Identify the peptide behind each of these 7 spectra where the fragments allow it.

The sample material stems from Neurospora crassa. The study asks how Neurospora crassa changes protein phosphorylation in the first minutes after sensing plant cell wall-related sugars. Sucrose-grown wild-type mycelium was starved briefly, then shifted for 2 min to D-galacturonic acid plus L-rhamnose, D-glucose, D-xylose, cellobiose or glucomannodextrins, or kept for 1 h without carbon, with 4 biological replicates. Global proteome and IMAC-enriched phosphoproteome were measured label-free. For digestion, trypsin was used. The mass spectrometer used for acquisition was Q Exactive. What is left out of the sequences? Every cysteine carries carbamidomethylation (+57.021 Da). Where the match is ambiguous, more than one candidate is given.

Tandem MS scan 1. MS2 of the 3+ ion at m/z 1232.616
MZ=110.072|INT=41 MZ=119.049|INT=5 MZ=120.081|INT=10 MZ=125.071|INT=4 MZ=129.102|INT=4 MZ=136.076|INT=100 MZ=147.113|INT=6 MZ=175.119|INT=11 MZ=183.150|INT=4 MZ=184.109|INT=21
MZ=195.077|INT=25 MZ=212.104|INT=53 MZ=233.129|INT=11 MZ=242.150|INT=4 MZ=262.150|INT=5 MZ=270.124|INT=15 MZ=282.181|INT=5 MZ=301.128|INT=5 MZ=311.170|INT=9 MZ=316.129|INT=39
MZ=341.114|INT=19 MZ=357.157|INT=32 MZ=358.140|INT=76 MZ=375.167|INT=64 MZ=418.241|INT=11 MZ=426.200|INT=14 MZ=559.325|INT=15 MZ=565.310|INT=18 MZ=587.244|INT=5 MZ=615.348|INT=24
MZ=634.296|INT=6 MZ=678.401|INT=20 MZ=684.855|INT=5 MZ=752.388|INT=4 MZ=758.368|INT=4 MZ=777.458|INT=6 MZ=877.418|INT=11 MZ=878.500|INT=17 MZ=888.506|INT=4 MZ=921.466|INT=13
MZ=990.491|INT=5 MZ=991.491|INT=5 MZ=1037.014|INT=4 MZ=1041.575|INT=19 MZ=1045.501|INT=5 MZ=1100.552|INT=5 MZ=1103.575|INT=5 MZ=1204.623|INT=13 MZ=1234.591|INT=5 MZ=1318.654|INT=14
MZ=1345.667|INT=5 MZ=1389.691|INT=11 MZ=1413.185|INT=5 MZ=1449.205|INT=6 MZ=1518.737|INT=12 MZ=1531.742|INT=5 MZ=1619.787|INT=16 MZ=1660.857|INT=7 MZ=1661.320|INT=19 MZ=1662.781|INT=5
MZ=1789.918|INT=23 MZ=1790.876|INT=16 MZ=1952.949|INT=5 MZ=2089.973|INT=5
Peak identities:
m/z 175.12: y(1)
m/z 262.15: y(2)
m/z 418.24: y(4)
m/z 565.31: y(5)
m/z 678.40: y(6)
m/z 777.46: y(7)
m/z 878.50: y(8)
m/z 1041.58: y(9)
m/z 1204.62: y(10)
m/z 1318.65: y(11)
m/z 1389.69: y(12)
m/z 1518.74: y(13)
m/z 1619.79: y(14)
m/z 1789.92: y(16)
m/z 1952.95: y(17)
m/z 1045.50: y(18)++
m/z 1661.32: y(30)++
m/z 212.10: b(2)
m/z 375.17: b(3)
m/z 587.24: b(5)
m/z 1037.01: y(18)-NH3++
m/z 1100.55: y(19)-H2O++
m/z 195.08: b(2)-NH3
m/z 357.16: b(3)-H2O
m/z 358.14: b(3)-NH3
m/z 184.11: a(2)
m/z 242.15: LQ internal
m/z 301.13: HY internal
m/z 110.07: immonium H
m/z 120.08: immonium F
m/z 136.08: immonium Y
Suggested sequence: NPYPN(+0.98)VDAHSGVLLQHYGLTEANYYTVLFGVSR
Confidence in the match: 75%
Could also be: NPYPNVDAHSGVLLQHYGLTEANYYTVLFGVSR isolated at M+1, 10%
Protein match: Citrate synthase, mitochondrial (cit-1, P34085)

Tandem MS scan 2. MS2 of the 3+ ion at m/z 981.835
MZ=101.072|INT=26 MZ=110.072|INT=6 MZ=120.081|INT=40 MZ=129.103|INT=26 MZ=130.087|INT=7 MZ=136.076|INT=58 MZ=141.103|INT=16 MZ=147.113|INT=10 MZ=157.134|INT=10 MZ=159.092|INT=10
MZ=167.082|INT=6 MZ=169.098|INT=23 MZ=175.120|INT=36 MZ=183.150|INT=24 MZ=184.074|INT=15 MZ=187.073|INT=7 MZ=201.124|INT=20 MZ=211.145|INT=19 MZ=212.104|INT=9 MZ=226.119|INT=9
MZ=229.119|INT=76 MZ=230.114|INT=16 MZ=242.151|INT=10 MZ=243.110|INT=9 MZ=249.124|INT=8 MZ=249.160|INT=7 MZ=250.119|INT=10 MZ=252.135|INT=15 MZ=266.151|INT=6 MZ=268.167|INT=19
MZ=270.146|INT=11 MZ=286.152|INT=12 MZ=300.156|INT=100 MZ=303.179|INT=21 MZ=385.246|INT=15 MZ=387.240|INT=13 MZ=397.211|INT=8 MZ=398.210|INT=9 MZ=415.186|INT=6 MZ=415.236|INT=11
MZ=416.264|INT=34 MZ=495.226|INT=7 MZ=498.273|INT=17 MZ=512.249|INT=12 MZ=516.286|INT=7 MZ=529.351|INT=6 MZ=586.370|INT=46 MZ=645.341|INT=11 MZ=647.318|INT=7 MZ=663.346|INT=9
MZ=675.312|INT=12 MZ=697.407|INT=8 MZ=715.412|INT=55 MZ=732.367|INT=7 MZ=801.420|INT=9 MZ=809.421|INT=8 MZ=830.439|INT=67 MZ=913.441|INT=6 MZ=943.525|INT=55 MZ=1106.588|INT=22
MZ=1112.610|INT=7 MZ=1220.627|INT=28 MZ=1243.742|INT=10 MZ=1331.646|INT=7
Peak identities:
m/z 175.12: y(1)
m/z 303.18: y(2)
m/z 416.26: y(3)
m/z 529.35: y(4)
m/z 586.37: y(5)
m/z 715.41: y(6)
m/z 830.44: y(7)
m/z 943.53: y(8)
m/z 1106.59: y(9)
m/z 1220.63: y(10)
m/z 809.42: y(14)++
m/z 229.12: b(2)
m/z 300.16: b(3)
m/z 286.15: y(2)-NH3
m/z 697.41: y(6)-H2O
m/z 201.12: a(2)
m/z 141.10: PA-CO internal
m/z 169.10: PA internal
m/z 183.15: LP-CO internal
m/z 187.07: DA internal
m/z 211.15: LP internal
m/z 212.10: TQ-H2O internal
m/z 230.11: TQ internal
m/z 242.15: LQ internal
m/z 243.11: QN internal
m/z 249.12: FT internal
m/z 252.14: PAT-H2O internal
m/z 268.17: PLG internal
m/z 270.15: PAT internal
m/z 397.21: DALP internal
m/z 415.19: IDEG internal
m/z 415.24: PLGF internal
m/z 495.23: FSYP internal
m/z 512.25: PATQN internal
m/z 516.29: PLGFT internal
m/z 675.31: PATQNY internal
m/z 101.07: immonium Q
m/z 120.08: immonium F
m/z 136.08: immonium Y
Suggested sequence: LDALPLGFTFSYPATQNYIDEGILQR isolated at M+1
Confidence in the match: 99%
Could also be: n/a
Protein match: Phosphotransferase (emp-1, V5IP98)

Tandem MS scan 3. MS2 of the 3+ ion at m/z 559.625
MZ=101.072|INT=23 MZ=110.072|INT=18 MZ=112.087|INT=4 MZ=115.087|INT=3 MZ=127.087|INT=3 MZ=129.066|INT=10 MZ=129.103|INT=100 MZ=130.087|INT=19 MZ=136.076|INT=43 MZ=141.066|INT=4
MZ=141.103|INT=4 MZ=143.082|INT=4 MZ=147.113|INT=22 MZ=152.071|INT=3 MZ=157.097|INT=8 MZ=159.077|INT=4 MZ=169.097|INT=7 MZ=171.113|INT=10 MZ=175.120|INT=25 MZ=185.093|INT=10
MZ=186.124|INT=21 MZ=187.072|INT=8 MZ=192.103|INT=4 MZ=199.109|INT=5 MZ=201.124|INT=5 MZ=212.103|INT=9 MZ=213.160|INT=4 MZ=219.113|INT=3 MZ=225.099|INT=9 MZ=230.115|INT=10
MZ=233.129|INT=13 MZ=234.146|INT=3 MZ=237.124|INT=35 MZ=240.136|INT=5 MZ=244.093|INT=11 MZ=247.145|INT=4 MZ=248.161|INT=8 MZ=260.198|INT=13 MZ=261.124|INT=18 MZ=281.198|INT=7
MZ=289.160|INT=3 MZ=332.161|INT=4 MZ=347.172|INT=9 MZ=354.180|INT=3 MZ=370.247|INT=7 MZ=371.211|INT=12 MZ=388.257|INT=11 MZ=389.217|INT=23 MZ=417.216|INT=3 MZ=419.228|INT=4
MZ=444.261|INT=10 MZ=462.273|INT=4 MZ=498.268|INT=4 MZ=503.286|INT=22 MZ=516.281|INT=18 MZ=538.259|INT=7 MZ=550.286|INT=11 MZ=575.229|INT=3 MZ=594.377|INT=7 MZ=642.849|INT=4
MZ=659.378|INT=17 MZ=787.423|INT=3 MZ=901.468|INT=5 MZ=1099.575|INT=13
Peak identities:
m/z 147.11: y(1)
m/z 260.20: y(2)
m/z 388.26: y(3)
m/z 503.29: y(4)
m/z 659.38: y(6)
m/z 787.42: y(7)
m/z 901.47: y(8)
m/z 1099.58: y(10)
m/z 550.29: y(10)++
m/z 642.85: y(12)++
m/z 129.07: b(2)
m/z 230.12: b(3)
m/z 538.26: b(11)++
m/z 129.10: y(1)-H2O
m/z 130.09: y(1)-NH3
m/z 370.25: y(3)-H2O
m/z 212.10: b(3)-H2O
m/z 101.07: a(2)
m/z 136.08: immonium Y
Suggested sequence: GATYGKPTNQGVN(+0.98)QLK
Confidence in the match: 95%
Could also be: n/a
Protein match: Large ribosomal subunit protein eL15 (rpl-15, Q8X034)

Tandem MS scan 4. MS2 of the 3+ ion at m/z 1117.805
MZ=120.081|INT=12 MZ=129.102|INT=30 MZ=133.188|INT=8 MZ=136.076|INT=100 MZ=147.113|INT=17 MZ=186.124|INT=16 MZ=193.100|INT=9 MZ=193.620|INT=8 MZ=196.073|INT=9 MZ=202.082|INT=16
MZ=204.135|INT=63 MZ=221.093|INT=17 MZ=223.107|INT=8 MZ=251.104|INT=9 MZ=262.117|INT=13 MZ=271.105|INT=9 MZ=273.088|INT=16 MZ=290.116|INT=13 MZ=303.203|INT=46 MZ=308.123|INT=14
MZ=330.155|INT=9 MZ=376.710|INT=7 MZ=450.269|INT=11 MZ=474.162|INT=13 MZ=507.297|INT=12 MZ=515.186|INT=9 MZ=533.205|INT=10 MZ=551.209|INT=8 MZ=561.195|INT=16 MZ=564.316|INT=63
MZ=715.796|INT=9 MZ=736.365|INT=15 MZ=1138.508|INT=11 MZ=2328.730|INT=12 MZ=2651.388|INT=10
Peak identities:
m/z 147.11: y(1)
m/z 204.14: y(2)
m/z 303.20: y(3)
m/z 450.27: y(4)
m/z 507.30: y(5)
m/z 564.32: y(6)
m/z 736.37: y(8)
m/z 1138.51: y(12)
m/z 221.09: b(2)
m/z 308.12: b(3)
m/z 129.10: y(1)-H2O
m/z 186.12: y(2)-H2O
m/z 290.12: b(3)-H2O
m/z 193.10: a(2)
m/z 202.08: SN internal
m/z 223.11: SY-CO internal
m/z 251.10: SY internal
m/z 262.12: GGF internal
m/z 120.08: immonium F
m/z 136.08: immonium Y
Suggested sequence: YGSSNSYGSSNNNSYGSDNKQNNSSGDGGFVGK isolated at M+2
Confidence in the match: 70%
Could also be: anything else, 30%

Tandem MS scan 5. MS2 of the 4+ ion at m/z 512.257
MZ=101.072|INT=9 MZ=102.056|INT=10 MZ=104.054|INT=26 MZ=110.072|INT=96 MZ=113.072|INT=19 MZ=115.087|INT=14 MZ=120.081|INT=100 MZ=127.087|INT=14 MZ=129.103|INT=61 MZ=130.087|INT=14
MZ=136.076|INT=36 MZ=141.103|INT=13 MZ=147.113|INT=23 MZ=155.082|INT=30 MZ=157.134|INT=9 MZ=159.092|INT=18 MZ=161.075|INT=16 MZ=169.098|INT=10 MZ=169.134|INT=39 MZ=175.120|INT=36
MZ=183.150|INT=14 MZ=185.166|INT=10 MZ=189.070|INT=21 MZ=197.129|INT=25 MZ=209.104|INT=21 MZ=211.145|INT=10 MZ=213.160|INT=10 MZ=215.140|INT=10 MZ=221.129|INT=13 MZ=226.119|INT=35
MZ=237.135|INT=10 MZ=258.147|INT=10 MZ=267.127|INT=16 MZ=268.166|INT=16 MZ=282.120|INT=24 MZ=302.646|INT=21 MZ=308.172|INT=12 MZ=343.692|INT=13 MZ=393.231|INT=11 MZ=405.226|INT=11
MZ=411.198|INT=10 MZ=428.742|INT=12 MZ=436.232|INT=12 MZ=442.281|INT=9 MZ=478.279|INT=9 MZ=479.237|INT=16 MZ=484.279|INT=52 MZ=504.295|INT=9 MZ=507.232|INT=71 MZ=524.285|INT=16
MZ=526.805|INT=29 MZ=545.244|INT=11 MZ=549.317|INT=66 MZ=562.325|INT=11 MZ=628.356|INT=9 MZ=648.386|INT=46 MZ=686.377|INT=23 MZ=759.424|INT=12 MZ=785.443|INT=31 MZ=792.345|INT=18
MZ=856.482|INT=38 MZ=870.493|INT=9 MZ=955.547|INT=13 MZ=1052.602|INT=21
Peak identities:
m/z 175.12: y(1)
m/z 436.23: y(3)
m/z 549.32: y(4)
m/z 648.39: y(5)
m/z 785.44: y(6)
m/z 856.48: y(7)
m/z 428.74: y(7)++
m/z 955.55: y(8)
m/z 478.28: y(8)++
m/z 1052.60: y(9)
m/z 526.81: y(9)++
m/z 562.33: y(10)++
m/z 282.12: b(3)
m/z 507.23: b(6)
m/z 302.65: b(7)++
m/z 792.35: b(9)
m/z 479.24: a(6)
m/z 127.09: PG-CO internal
m/z 141.10: AP-CO internal
m/z 155.08: PG internal
m/z 161.08: MG-CO internal
m/z 169.10: AP internal
m/z 169.13: PV-CO internal
m/z 185.17: VL-CO internal
m/z 189.07: MG internal
m/z 197.13: PV internal
m/z 209.10: AH internal
m/z 213.16: VL internal
m/z 226.12: PGA internal
m/z 237.14: HV internal
m/z 268.17: APV internal
m/z 308.17: VAH internal
m/z 405.23: PVAH internal
m/z 504.30: PVAHV internal
m/z 104.05: immonium M
m/z 110.07: immonium H
m/z 120.08: immonium F
Suggested sequence: SGHPGAPMGMAPVAHVLFNR
Confidence in the match: 99%
Could also be: n/a
Protein match: Transketolase (NCU01328, F5HDV2)

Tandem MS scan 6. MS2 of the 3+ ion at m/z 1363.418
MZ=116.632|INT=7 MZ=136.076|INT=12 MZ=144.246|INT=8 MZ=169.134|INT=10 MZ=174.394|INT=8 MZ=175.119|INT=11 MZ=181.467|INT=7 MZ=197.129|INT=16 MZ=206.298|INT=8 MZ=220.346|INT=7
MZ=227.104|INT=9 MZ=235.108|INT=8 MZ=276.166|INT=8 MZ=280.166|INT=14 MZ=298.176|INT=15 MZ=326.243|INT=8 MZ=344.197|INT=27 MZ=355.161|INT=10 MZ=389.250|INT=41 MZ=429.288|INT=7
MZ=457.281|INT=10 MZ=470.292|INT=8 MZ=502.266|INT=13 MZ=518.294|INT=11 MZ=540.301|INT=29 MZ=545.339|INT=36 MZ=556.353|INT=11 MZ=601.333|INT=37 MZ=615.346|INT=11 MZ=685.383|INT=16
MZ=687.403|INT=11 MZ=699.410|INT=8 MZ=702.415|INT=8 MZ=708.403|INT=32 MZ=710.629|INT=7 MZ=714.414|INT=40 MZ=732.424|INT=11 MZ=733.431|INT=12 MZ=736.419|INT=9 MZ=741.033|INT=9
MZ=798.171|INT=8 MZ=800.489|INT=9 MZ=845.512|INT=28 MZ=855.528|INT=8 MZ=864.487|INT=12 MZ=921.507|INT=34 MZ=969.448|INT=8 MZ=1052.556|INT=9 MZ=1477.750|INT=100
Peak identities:
m/z 175.12: y(1)
m/z 276.17: y(2)
m/z 389.25: y(3)
m/z 545.34: y(5)
m/z 708.40: y(6)
m/z 864.49: y(8)
m/z 921.51: y(9)
m/z 1052.56: y(10)
m/z 1477.75: y(14)
m/z 518.29: b(5)
m/z 732.42: b(7)
m/z 845.51: b(8)
m/z 601.33: b(6)-H2O
m/z 714.41: b(7)-H2O
m/z 169.13: PV-CO internal
m/z 197.13: PV internal
m/z 227.10: EP internal
m/z 235.11: YA internal
m/z 280.17: PSL-H2O internal
m/z 298.18: PSL internal
m/z 344.20: PVF internal
m/z 355.16: PEQ internal
m/z 457.28: PVFL internal
m/z 540.30: PSLLE internal
m/z 136.08: immonium Y
m/z 733.43: b(7) 13C
Suggested sequence: VLYAATLLAEPSLLEPVFLVEIQVPEQAMGGVYGVLTR isolated at M+2
Confidence in the match: 85%
Could also be: anything else, 15%
Protein match: Elongation factor 2 (cot-3, Q96X45)

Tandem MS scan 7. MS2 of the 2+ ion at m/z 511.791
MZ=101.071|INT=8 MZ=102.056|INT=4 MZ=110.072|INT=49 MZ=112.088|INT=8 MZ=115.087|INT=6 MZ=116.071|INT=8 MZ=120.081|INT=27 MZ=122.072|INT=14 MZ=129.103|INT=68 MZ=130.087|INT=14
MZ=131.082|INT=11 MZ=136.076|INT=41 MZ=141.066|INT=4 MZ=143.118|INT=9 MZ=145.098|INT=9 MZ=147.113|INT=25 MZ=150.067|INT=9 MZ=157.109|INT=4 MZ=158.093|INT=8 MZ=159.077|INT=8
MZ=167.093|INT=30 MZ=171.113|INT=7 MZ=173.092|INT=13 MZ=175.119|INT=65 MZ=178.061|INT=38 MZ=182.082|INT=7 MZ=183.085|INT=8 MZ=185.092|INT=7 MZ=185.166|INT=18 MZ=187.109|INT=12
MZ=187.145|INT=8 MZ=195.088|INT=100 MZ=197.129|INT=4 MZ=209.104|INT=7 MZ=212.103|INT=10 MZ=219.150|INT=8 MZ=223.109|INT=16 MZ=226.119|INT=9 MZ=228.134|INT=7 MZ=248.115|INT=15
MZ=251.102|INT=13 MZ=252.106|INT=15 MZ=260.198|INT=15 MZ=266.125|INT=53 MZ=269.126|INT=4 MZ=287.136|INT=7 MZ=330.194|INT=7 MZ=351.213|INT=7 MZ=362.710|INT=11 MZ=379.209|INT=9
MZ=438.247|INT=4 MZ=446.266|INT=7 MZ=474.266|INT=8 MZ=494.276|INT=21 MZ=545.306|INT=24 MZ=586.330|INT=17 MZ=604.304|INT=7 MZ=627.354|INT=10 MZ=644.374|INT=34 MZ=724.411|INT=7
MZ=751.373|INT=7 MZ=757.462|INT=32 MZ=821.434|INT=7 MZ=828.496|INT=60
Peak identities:
m/z 175.12: y(1)
m/z 474.27: y(4)
m/z 545.31: y(5)
m/z 644.37: y(6)
m/z 757.46: y(7)
m/z 828.50: y(8)
m/z 195.09: b(2)
m/z 266.13: b(3)
m/z 379.21: b(4)
m/z 157.11: y(1)-H2O
m/z 158.09: y(1)-NH3
m/z 287.14: y(2)-NH3
m/z 248.12: b(3)-H2O
m/z 351.21: b(8)-H2O++
m/z 167.09: a(2)
m/z 143.12: VA-CO internal
m/z 171.11: VA internal
m/z 209.10: HA internal
m/z 228.13: VAG internal
m/z 102.06: immonium E
m/z 110.07: immonium H
m/z 112.09: immonium R-NH3
Suggested sequence: GHAIVAGIER
Confidence in the match: 99%
Could also be: n/a
Protein match: 60S ribosomal protein L27 (NCU01827, Q1K580)